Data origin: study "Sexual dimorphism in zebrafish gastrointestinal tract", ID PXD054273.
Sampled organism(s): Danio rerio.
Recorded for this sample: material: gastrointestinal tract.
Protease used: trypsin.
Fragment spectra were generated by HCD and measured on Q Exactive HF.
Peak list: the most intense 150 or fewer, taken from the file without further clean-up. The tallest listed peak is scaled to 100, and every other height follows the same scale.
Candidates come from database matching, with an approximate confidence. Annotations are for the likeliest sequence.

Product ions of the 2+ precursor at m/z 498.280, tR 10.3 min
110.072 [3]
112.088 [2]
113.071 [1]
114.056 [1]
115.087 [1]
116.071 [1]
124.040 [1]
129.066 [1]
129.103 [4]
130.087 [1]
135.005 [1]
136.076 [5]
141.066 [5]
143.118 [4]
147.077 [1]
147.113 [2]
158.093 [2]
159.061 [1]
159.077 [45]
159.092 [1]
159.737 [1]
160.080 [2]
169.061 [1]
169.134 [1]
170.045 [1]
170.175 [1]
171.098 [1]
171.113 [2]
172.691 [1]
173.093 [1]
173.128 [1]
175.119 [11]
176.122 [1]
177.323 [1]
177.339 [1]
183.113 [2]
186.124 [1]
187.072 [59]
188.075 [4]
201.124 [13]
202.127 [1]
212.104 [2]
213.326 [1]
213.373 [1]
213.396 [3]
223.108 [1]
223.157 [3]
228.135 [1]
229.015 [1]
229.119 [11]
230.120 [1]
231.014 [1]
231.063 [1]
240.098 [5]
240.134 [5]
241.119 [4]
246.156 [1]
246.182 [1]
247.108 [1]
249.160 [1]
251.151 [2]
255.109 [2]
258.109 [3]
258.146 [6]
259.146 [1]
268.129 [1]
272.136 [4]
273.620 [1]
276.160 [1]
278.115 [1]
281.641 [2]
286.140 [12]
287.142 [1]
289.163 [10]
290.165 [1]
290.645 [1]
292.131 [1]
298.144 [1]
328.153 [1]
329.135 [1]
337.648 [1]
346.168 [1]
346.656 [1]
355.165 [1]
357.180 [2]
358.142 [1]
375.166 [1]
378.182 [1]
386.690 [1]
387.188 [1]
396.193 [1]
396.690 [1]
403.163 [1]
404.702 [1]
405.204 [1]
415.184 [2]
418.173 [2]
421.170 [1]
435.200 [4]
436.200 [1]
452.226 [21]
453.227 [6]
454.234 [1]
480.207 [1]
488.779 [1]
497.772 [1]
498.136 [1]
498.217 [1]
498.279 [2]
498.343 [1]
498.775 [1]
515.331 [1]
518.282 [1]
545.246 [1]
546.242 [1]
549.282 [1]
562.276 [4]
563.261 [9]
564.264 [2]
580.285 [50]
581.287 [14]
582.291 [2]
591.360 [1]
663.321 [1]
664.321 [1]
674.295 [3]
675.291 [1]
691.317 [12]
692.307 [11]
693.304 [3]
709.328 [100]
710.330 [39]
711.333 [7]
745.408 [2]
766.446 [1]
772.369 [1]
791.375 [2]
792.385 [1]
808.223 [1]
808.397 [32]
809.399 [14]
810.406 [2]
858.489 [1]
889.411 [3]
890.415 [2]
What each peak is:
immonium H	110.07
y1-H2O	129.10
y1-NH3	130.09
y1	147.11
a2	223.16
b2	251.15
y2-H2O	258.15
y2-H2O 13C	259.15
y2	276.16
y3-H2O	387.19
y3	405.20
parent++	498.28
y4	518.28
b5	591.36
y6	745.41
y7	858.49
First choice: HIVQIEEK
Reliability: 0.90
PTMs: none; Chemical formula: C44H74N12O14; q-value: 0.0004; Species: Danio rerio; Neutral mass: 994.545 Da; Stretches of unproven order: V3-Q4